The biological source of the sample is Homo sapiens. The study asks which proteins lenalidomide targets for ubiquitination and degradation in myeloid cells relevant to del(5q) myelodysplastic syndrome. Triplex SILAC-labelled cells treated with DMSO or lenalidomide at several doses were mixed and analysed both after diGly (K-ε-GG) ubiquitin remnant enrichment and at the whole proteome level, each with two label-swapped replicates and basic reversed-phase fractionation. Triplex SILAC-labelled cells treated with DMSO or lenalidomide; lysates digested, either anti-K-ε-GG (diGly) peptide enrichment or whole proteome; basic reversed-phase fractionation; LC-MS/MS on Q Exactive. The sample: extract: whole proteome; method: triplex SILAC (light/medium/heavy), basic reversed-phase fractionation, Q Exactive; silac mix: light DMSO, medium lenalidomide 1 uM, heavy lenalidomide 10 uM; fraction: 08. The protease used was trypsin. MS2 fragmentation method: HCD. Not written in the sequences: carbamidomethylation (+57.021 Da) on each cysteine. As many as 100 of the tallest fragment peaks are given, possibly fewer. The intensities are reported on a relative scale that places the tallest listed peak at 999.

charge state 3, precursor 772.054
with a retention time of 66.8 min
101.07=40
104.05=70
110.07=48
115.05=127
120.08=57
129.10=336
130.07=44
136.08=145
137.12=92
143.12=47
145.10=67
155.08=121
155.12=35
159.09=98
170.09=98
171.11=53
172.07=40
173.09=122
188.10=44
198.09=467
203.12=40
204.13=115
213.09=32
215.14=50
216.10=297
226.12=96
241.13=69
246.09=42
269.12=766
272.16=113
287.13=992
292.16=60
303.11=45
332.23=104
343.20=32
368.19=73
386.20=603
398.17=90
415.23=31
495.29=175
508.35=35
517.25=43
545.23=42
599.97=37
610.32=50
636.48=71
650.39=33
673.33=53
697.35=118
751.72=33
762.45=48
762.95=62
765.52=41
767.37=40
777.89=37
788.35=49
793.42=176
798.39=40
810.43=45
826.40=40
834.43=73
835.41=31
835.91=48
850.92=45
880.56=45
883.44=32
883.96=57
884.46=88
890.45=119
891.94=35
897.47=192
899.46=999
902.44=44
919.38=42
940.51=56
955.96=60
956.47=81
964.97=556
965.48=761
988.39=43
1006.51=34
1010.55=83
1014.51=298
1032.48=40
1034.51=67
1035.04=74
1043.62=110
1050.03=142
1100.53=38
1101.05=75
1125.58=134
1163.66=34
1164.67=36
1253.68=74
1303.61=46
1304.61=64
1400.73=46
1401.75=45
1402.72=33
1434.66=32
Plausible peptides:
1. (carb)-ATAVMPDGQFKDISLSDYKGK	99%
Chemical formula: C101H160N26O34S
Monoisotopic mass: 2313.1311 Da
Cleavages seen: 17 of 20
Species: Homo sapiens
Peak assignments:
| m/z | ion |
|---|---|
| 101.07 | imm. Q |
| 104.05 | imm. M |
| 115.05 | b1 |
| 120.08 | imm. F |
| 129.10 | y1-H2O |
| 136.08 | imm. Y |
| 143.12 | int AV-CO |
| 145.10 | int TA-CO |
| 155.08 | int TA-H2O |
| 171.11 | int AV |
| 173.09 | int TA |
| 188.10 | a2 |
| 198.09 | b2-H2O |
| 204.13 | y2 |
| 213.09 | int PD |
| 216.10 | b2 |
| 269.12 | b3-H2O |
| 272.16 | int TAV |
| 287.13 | b3 |
| 292.16 | int YK |
| 332.23 | y3 |
| 368.19 | b4-H2O |
| 386.20 | b4 |
| 398.17 | int PDGQ |
| 495.29 | y4 |
| 517.25 | b5 |
| 545.23 | int PDGQF |
| 610.32 | y5 |
| 673.33 | int PDGQFK |
| 697.35 | y6 |
| 793.42 | y14^2 |
| 810.43 | y7 |
| 850.92 | y15^2 |
| 890.45 | y16-H2O^2 |
| 897.47 | y8 |
| 899.46 | y16^2 |
| 956.47 | y17-NH3^2 |
| 964.97 | y17^2 |
| 965.48 | y17^2 iso1 |
| 1010.55 | y9 |
| 1014.51 | y18^2 |
| 1050.03 | y19^2 |
| 1125.58 | y10 |
| 1253.68 | y11 |